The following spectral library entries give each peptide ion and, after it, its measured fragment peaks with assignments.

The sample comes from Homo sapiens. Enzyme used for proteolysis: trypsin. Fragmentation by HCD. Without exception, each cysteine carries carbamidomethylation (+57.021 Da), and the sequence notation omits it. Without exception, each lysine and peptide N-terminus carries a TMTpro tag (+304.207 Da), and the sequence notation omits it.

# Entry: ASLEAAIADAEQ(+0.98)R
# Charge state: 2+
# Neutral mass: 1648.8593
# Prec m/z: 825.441
n	Mass	Rel. Int.	annotation
1	1489.731	1.00
2	1488.732	0.75
3	504.239	0.54	y4
4	175.119	0.29	y1
5	1487.734	0.23
6	304.161	0.22	y2
7	847.484	0.21	b6
8	945.464	0.17	y9
9	1471.709	0.15
10	503.256	0.15
11	1274.623	0.15	y12
12	705.410	0.15	b4
13	776.447	0.14	b5
14	376.252	0.13	b1
15	1495.748	0.12
16	463.284	0.08	b2
17	303.177	0.08
18	1417.695	0.08
19	1146.632	0.07	b9
20	1074.507	0.07	y10
21	1187.589	0.06	y11
22	874.426	0.06	y8
23	960.568	0.06	b7
24	576.368	0.06	b3
25	348.257	0.06	a1
26	1470.714	0.06
27	388.727	0.05
28	233.180	0.05
29	305.215	0.05	intact tag
30	690.303	0.05	y6
31	1518.729	0.05
32	158.092	0.05	y1-NH3
33	1345.659	0.05
34	619.266	0.04	y5
35	165.528	0.04
36	424.247	0.04
37	803.387	0.04	y7
38	1517.728	0.04
39	269.124	0.04
40	1516.728	0.03
41	548.374	0.03	a3
42	287.133	0.03	y2-NH3
43	165.417	0.03
44	816.434	0.03	precursor-H2O++
45	112.087	0.03	immonium R-NH3
46	677.415	0.03	a4
47	116.071	0.03
48	353.209	0.03
49	201.087	0.03	internal-EA
50	286.150	0.02	y2-H2O
51	602.239	0.02	y5-NH3
52	472.240	0.02
53	1399.672	0.02
54	232.177	0.02
55	110.071	0.02
56	398.164	0.02
57	944.479	0.02
58	165.639	0.02
59	761.413	0.02
60	1031.607	0.02	b8
61	487.211	0.02	y4-NH3
62	230.170	0.02
63	454.228	0.02
64	433.203	0.02	y3
//
Assignment confidence: 0.98